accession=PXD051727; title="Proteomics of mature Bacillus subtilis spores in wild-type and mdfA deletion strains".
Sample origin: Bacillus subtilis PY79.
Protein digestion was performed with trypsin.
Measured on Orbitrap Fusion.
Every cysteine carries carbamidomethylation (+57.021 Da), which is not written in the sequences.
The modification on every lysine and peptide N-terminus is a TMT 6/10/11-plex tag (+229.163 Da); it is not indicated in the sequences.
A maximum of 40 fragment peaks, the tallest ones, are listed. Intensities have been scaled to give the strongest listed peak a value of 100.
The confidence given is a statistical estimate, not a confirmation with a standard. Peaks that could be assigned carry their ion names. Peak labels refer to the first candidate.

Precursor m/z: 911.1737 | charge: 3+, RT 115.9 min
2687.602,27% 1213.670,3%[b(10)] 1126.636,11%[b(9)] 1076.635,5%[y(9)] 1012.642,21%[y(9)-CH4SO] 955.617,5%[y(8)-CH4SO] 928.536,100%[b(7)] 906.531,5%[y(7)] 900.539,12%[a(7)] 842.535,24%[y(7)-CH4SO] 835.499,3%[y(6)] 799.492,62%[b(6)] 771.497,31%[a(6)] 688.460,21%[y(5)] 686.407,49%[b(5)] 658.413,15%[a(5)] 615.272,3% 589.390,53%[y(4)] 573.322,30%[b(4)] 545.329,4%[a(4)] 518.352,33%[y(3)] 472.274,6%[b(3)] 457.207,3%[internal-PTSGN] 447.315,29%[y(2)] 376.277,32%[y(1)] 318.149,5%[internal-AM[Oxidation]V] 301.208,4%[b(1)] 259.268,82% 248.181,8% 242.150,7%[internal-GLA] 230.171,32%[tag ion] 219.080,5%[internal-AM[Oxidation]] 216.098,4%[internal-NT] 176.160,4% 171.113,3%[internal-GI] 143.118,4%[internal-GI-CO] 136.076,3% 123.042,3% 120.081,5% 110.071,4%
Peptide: AGNTIIEPTSGNTGIGLAM[Oxidation]VAAAK (confidence 99%)
Chemical formula: C112[13C]8H205N29[15N]2O38S
Cleavages seen: 16 of 23
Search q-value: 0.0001
From protein: Cysteine synthase (cysK, P37887)
Taxon: Bacillus subtilis
Measured neutral mass: 2730.499 Da